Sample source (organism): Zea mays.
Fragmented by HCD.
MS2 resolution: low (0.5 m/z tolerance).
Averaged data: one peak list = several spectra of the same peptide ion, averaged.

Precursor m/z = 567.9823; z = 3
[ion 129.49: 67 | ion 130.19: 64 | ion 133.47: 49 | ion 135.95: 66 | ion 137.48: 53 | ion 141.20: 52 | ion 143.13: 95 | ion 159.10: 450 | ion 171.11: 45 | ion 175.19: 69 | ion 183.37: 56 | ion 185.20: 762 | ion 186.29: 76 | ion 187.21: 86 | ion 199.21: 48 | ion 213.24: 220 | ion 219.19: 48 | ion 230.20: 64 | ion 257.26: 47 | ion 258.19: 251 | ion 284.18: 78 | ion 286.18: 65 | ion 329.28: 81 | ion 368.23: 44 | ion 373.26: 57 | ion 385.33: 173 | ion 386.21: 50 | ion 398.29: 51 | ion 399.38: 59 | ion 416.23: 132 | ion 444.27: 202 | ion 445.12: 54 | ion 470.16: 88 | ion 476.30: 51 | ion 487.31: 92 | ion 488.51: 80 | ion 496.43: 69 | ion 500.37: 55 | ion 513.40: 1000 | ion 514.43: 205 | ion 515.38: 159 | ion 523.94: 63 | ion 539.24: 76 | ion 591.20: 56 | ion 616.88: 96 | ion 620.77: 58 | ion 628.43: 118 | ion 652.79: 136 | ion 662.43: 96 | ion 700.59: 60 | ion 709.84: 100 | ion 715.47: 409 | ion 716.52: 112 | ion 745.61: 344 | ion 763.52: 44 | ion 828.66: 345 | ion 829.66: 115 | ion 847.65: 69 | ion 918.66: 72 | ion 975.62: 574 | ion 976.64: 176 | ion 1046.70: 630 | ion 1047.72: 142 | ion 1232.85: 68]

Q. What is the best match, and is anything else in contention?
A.
  LVADAWAFLSDPLRK, probability 99%

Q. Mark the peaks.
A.
  416.23 y3+
  513.40 y4+
  257.26 y4++
  628.43 y5+
  715.47 y6+
  828.66 y7+
  975.62 y8+
  1046.70 y9+
  523.94 y9++
  1232.85 y10+
  616.88 y10++
  652.79 y11++
  709.84 y12++
  745.61 y13++
  213.24 b2+
  284.18 b3+
  700.59 b13++
  130.19 y1-NH3+
  286.18 y2-NH3+
  398.29 y3-H2O+
  496.43 y4-NH3+
  185.20 a2+
  159.10 Imm-W
  514.43 y4+ isotope
  716.52 y6+ isotope
  829.66 y7+ isotope
  976.64 y8+ isotope
  1047.72 y9+ isotope

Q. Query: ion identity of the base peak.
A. Assignment for m/z 513.40: y4+, i.e. the last 4 residues (PLRK), charge 1+.

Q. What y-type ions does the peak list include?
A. y3, y4, y5, y6, y7, y8, y9, y10, y11, y12 and y13.

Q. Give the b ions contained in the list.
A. b2, b3 and b13.